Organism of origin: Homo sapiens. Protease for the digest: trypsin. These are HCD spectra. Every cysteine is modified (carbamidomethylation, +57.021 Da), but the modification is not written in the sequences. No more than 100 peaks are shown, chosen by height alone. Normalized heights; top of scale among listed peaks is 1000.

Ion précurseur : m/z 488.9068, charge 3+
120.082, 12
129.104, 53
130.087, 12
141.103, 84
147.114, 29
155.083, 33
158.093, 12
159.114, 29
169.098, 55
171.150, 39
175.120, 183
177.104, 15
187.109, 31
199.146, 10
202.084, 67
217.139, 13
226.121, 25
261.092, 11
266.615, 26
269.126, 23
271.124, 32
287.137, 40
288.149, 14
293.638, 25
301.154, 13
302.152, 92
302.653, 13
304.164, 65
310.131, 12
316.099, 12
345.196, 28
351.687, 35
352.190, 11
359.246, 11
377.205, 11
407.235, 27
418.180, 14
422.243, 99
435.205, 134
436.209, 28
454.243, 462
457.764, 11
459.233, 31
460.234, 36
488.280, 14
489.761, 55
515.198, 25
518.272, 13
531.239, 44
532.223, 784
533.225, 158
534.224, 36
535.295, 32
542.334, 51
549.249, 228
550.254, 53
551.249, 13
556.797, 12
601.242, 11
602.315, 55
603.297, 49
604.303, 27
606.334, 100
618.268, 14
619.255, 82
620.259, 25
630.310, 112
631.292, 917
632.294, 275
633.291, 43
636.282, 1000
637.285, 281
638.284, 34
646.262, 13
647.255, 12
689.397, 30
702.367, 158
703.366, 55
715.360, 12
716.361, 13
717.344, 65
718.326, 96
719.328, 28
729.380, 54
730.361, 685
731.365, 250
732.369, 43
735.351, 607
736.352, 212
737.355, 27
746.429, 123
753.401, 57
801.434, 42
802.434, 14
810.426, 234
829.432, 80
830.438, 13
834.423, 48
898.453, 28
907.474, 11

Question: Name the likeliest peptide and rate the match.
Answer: {"MREN[+0.9840]VVVSNMER": "99%"}

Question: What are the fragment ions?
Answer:
158.09: y1-NH3+
159.11: int(VS-CO)
169.10: int(VS-H2O)
171.15: int(VV-CO)
175.12: y1+
187.11: int(VS)
199.15: int(VV)
202.08: int(SN)
261.09: int(ME)
266.62: b4++
271.12: b2-NH3+
287.14: y2-NH3+
288.15: b2+
301.15: int(VSN)
304.16: y2+
310.13: y5-NH3++
418.18: y3-NH3+
435.21: y3+
436.21: y3+ 13C
515.20: b4-NH3+
531.24: y4-H2O+
532.22: b4+
533.23: b4+ 13C
534.22: b4+ 13C2
549.25: y4+
550.25: y4+ 13C
603.30: a5+
604.30: a5+ 13C
618.27: y5-H2O+
619.26: y5-NH3+
620.26: y5-NH3+ 13C
631.29: b5+
632.29: b5+ 13C
636.28: y5+
637.29: y5+ 13C
638.28: y5+ 13C2
702.37: a6+
703.37: a6+ 13C
717.34: y6-H2O+
718.33: y6-NH3+
719.33: y6-NH3+ 13C
730.36: b6+
731.37: b6+ 13C
732.37: b6+ 13C2
735.35: y6+
736.35: y6+ 13C
737.36: y6+ 13C2
801.43: a7+
802.43: a7+ 13C
829.43: b7+
830.44: b7+ 13C
834.42: y7+
898.45: b8-H2O+

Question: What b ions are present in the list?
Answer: b2, b4, b5, b6 and b7.

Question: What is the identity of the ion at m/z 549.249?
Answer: Peak m/z 549.249 -> y4+: the last 4 residues (NMER), charge 1+.

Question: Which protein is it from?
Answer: tRNA wybutosine-synthesizing protein 2 homolog (TRMT12, Q53H54), residues 1 to 12.

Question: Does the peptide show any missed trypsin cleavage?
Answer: Cleavage was missed after R2, for a total of 1.